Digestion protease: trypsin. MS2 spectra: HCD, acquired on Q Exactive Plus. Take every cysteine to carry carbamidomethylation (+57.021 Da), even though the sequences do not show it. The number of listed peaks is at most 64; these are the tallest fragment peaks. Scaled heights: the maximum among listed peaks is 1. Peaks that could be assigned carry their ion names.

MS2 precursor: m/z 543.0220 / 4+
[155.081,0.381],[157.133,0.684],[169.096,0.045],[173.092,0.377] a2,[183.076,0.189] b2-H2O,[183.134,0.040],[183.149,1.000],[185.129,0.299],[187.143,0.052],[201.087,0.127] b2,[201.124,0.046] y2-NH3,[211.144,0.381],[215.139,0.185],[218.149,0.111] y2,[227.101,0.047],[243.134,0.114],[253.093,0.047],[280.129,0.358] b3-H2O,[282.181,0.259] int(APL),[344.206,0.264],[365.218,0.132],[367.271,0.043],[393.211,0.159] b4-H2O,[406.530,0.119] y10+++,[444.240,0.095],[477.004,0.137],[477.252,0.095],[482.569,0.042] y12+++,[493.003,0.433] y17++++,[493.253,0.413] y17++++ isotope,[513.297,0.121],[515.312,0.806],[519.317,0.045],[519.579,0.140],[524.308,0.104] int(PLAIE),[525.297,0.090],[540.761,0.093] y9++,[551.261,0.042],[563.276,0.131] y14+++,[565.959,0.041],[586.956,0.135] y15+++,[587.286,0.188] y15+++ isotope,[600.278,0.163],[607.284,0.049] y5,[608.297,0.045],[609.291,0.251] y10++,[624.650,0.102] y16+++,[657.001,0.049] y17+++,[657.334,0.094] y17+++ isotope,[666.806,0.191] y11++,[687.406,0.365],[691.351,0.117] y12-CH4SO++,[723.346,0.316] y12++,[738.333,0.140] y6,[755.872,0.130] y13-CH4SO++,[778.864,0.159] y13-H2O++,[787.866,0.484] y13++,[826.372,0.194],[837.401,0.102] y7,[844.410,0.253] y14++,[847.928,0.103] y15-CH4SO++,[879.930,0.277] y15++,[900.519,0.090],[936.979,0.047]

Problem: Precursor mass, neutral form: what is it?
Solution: Neutral mass: 2168.059 Da; formula: (m/z − 1.00728) × 4.

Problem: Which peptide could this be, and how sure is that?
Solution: EAPLAIELDHDKVMNM(+15.99)QAK
Posterior probability: 85%
Could also be: EAPLAIELDHDKVM(+15.99)NMQAK (15%)